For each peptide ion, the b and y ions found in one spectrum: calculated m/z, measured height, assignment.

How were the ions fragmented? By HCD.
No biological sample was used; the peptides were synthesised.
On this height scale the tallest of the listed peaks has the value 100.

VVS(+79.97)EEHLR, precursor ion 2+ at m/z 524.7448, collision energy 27
#1 175.119   22 y1
#2 199.144   54 b2
#3 288.203   18 y2
#4 342.177   2 y5^2+
#5 366.142   9 b3
#6 425.262   31 y3
#7 425.676   56 y6^2+
#8 475.211   29 y7^2+
#9 554.305   32 y4
#10 624.228   2 b5
#11 683.347   25 y5
#12 761.287   5 b6
#13 850.345   100 y6
#14 874.371   3 b7
#15 949.414   4 y7

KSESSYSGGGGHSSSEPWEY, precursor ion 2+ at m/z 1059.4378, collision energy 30
#1 216.134   5 b2
#2 345.177   6 b3
#3 432.209   6 b4
#4 497.203   11 y3
#5 519.241   7 b5
#6 594.256   100 y4
#7 611.260   6 b13^2+
#8 682.304   16 b6
#9 762.813   34 b16^2+
#10 769.336   12 b7
#11 811.340   31 b17^2+
#12 883.379   5 b9
#13 904.380   38 b18^2+
#14 968.901   87 b19^2+
#15 997.422   9 b11
#16 1134.481   19 b12
#17 1221.513   8 b13
#18 1349.539   6 y13
#19 1436.571   5 y14
#20 1524.620   22 b16

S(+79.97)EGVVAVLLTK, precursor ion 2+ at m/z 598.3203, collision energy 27
#1 147.113   8 y1
#2 248.160   8 y2
#3 297.048   8 b2
#4 354.070   10 b3
#5 361.245   9 y3
#6 453.138   10 b4
#7 474.329   12 y4
#8 573.397   12 y5
#9 644.434   52 y6
#10 743.503   100 y7
#11 842.571   41 y8
#12 899.592   39 y9

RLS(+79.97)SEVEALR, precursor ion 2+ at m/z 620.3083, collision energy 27
#1 175.119   68 y1
#2 270.192   57 b2
#3 288.203   8 y2
#4 359.240   60 y3
#5 437.191   9 b3
#6 441.192   4 b7^2+
#7 488.283   18 y4
#8 524.223   8 b4
#9 587.351   38 y5
#10 653.265   14 b5
#11 716.394   12 y6
#12 752.334   18 b6
#13 803.426   100 y7
#14 881.376   36 b7
#15 952.414   24 b8
#16 970.424   37 y8
#17 1065.498   28 b9
#18 1083.508   7 y9

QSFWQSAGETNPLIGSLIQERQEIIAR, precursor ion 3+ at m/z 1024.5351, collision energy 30
#1 175.119   10 y1
#2 216.098   19 b2
#3 246.156   3 y2
#4 363.166   26 b3
#5 443.267   1 y7^2+
#6 472.324   5 y4
#7 549.246   11 b4
#8 571.817   3 y9^2+
#9 677.304   5 b5
#10 729.425   3 y6
#11 756.928   26 y13^2+
#12 764.336   3 b6
#13 813.470   8 y14^2+
#14 885.526   4 y7
#15 918.539   33 y16^2+
#16 975.560   15 y17^2+
#17 1026.084   36 y18^2+
#18 1090.605   12 y19^2+
#19 1119.116   73 y20^2+
#20 1154.635   49 y21^2+
#21 1198.151   100 y22^2+
#22 1262.180   37 y23^2+
#23 1355.220   22 y24^2+
#24 1428.754   5 y25^2+

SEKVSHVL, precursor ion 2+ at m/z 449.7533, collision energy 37
#1 132.102   15 y1
#2 217.082   41 b2
#3 231.170   27 y2
#4 334.672   34 b6^2+
#5 341.716   7 y6^2+
#6 345.177   8 b3
#7 368.229   30 y3
#8 384.206   2 b7^2+
#9 444.245   24 b4
#10 455.261   28 y4
#11 531.277   20 b5
#12 554.330   26 y5
#13 668.336   100 b6
#14 682.425   27 y6
#15 767.405   2 b7
#16 811.467   2 y7

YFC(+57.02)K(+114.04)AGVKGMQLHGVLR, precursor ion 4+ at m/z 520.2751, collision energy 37
#1 175.119   42 y1
#2 288.203   6 y2
#3 291.180   41 y5^2+
#4 311.139   10 b2
#5 387.271   6 y3
#6 411.751   5 y7^2+
#7 413.245   9 y11^3+
#8 444.293   100 y4
#9 505.782   25 y9^2+
#10 536.644   6 y14^3+
#11 569.829   50 y10^2+
#12 581.352   83 y5
#13 589.987   11 y15^3+
#14 647.874   32 y12^2+
#15 683.393   61 y13^2+
#16 694.436   35 y6
#17 804.462   18 y14^2+
#18 822.494   28 y7
#19 884.477   7 y15^2+
#20 953.535   13 y8
#21 1010.556   59 y9
#22 1138.651   17 y10

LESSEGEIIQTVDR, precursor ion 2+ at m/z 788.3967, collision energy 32
#1 175.119   27 y1
#2 243.134   62 b2
#3 290.146   12 y2
#4 330.166   14 b3
#5 389.214   11 y3
#6 417.198   4 b4
#7 490.262   30 y4
#8 546.241   3 b5
#9 603.262   6 b6
#10 618.321   49 y5
#11 731.405   77 y6
#12 732.305   5 b7
#13 844.489   55 y7
#14 973.531   21 y8
#15 1030.553   100 y9
#16 1159.595   31 y10
#17 1246.627   29 y11
#18 1333.659   71 y12
#19 1462.702   4 y13

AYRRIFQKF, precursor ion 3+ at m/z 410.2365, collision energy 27
#1 166.086   43 y1
#2 274.159   4 b4^2+
#3 294.181   5 y2
#4 404.235   23 b6^2+
#5 422.240   1 y3
#6 468.264   36 b7^2+
#7 532.312   100 b8^2+

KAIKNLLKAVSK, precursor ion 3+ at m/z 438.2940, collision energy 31
#1 147.113   32 y1
#2 200.139   11 b2
#3 234.145   42 y2
#4 266.676   8 y5^2+
#5 278.184   2 b5^2+
#6 313.223   17 b3
#7 323.218   6 y6^2+
#8 333.213   13 y3
#9 334.726   6 b6^2+
#10 379.760   6 y7^2+
#11 391.268   4 b7^2+
#12 404.250   49 y4
#13 436.782   8 y8^2+
#14 441.318   11 b4
#15 455.316   8 b8^2+
#16 490.834   13 b9^2+
#17 500.829   45 y9^2+
#18 532.345   68 y5
#19 540.369   17 b10^2+
#20 555.361   4 b5
#21 557.371   38 y10^2+
#22 583.885   15 b11^2+
#23 592.890   100 y11^2+
#24 645.429   26 y6
#25 668.445   9 b6
#26 758.513   8 y7
#27 781.529   11 b7
#28 872.556   17 y8
#29 1000.651   6 y9